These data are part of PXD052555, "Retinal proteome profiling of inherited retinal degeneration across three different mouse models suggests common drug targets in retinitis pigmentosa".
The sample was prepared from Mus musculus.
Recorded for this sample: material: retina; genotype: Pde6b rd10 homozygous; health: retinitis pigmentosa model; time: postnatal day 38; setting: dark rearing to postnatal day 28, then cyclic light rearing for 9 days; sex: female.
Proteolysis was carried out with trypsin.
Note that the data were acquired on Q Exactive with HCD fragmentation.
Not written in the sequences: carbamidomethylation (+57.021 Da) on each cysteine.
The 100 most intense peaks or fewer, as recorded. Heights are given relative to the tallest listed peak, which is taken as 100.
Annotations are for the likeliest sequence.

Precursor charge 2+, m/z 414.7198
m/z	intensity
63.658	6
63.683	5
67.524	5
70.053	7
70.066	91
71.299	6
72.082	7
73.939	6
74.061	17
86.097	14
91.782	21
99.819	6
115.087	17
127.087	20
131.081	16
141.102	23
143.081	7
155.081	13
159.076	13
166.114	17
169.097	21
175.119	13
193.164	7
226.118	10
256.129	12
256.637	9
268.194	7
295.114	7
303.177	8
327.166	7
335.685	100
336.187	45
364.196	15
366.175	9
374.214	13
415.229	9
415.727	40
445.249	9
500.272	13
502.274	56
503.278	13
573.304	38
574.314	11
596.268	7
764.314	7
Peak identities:
y1+ 175.119
y3+ 303.177
y4+ 374.214
y5+ 445.249
y6+ 502.274
y7+ 573.304
y8++ 335.685
y9++ 364.196
b2+ 159.076
b3+ 256.129
b4+ 327.166
b5-H2O+ 366.175
a1+ 74.061
a2+ 131.081
internal AA-CO 115.087
internal GP-CO 127.087
internal PA-CO 141.102
internal AA 143.081
internal GP 155.081
internal PA 169.097
internal GPA 226.118
imm. P 70.066
y8++ isotope 336.187
y6+ isotope 503.278
Best candidate: TGPAGAAGAR
Estimated confidence: confident
Modifications: none
Chemical formula: C33H57N13O12
Calculated monoisotopic mass: 827.4250 Da
Bonds covered: 8 of 9
Protein: Collagen alpha-1(II) chain (Col2a1, P28481)
Neutral mass: 827.425 Da
Order taken from the database: G8-A9